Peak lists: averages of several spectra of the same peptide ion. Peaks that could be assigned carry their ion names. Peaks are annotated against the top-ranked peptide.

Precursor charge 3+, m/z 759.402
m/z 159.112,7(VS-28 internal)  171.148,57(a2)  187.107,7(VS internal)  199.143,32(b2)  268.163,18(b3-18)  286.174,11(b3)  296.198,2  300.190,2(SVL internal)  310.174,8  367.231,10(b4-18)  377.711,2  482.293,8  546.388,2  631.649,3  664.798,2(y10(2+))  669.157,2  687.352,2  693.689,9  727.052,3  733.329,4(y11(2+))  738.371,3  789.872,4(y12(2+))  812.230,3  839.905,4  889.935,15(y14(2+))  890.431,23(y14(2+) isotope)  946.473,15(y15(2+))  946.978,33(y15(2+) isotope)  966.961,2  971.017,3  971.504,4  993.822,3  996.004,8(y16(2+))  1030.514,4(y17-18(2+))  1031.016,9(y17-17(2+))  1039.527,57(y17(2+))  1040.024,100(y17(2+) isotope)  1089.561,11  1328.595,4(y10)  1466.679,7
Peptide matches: {"VVSVLTVLHQDW(ox)LNGK(ox)EYK(ox)": "moderate, 75%", "VVSVLTVLH(ox)QDWLNGK(ox)EYK(ox)": "very weak, 15%"}
The doubt is over which residue is modified.

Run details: The peptide ions were fragmented by HCD.